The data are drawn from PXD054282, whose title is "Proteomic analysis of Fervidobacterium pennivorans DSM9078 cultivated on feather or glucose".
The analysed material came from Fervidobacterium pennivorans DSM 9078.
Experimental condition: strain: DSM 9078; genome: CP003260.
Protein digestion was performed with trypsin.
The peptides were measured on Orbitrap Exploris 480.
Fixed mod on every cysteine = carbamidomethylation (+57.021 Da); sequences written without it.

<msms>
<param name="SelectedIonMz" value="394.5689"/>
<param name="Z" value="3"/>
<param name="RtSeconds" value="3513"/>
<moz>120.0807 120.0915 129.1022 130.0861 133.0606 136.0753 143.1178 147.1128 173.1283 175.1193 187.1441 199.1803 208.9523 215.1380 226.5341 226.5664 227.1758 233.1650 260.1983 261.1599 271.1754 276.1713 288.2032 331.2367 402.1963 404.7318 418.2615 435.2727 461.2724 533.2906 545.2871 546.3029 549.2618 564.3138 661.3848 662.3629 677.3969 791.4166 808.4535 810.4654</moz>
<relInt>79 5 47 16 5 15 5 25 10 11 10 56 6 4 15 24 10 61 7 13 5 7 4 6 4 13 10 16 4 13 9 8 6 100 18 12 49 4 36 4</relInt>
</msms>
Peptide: IFIFKDSAIK, firm, 99%
Modified residues: none
Calculated mass: 1180.6856 Da
Matched intensity: 48%
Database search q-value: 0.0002
Source protein: Lon protease (lon, H9UA14)
Residues: 547-556
Species: Fervidobacterium pennivorans
Measured neutral mass: 1180.685 Da
Matched peaks: 120.0807 -> immonium F | 129.1022 -> y_1-18 | 130.0861 -> y_1-17 | 147.1128 -> y_1 | 233.1650 -> a_2 | 260.1983 -> y_2 | 261.1599 -> b_2 | 276.1713 -> int. FK | 331.2367 -> y_3 | 402.1963 -> int. KDSA | 404.7318 -> y_7(2+) | 418.2615 -> y_4 | 461.2724 -> y_8(2+) | 533.2906 -> y_5 | 661.3848 -> y_6 | 791.4166 -> y_7-17 | 808.4535 -> y_7